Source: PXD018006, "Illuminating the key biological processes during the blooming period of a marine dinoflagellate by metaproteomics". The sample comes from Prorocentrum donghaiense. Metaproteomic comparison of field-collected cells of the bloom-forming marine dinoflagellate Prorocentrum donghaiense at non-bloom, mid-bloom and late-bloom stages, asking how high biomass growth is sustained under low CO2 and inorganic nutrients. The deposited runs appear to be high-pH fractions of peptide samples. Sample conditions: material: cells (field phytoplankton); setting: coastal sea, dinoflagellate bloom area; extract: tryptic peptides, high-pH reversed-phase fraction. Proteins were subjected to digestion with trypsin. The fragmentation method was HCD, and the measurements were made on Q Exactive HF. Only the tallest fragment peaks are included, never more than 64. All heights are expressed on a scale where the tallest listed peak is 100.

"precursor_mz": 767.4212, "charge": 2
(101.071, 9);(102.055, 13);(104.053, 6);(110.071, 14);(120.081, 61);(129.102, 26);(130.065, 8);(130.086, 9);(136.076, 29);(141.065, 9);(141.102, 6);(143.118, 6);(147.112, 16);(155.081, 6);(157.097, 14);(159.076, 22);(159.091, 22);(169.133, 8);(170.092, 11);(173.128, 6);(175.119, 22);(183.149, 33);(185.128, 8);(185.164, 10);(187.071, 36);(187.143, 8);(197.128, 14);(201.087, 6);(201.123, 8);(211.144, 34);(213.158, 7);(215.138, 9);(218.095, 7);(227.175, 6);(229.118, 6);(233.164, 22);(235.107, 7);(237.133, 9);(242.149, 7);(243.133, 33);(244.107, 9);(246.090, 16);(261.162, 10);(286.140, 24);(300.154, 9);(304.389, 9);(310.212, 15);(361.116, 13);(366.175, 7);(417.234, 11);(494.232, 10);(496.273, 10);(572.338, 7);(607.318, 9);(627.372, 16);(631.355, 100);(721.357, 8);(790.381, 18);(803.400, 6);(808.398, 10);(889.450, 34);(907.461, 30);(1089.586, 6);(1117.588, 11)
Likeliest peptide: VHEQLGGSVPIVGEL
Estimated probability: 0.99
Modified residues: none
Elemental formula: C68H112N18O22
Precursor mass error: +5.2 ppm
Backbone bonds with an ion: 8 of 14
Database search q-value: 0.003
Precursor neutral mass: 1532.828 Da
Cleavage: one end was not made by the enzyme
Residues whose order the peaks leave open: V1-H2, P10-I11, V12-L15
Labelled peaks: 889.450 (b9-H2O), 243.133 (y2-H2O), 907.461 (b9), 286.140 (internal VGE), 790.381 (b8-H2O), 627.372 (y6), 310.212 (internal VPI), 110.071 (imm H), 102.055 (imm E), 1117.588 (b11), 417.234 (y4), 494.232 (b4), 496.273 (internal PIVGE), 808.398 (b8), 237.133 (b2), 607.318 (b5), 101.071 (imm Q), 300.154 (y3-H2O), 721.357 (b7), 366.175 (b3)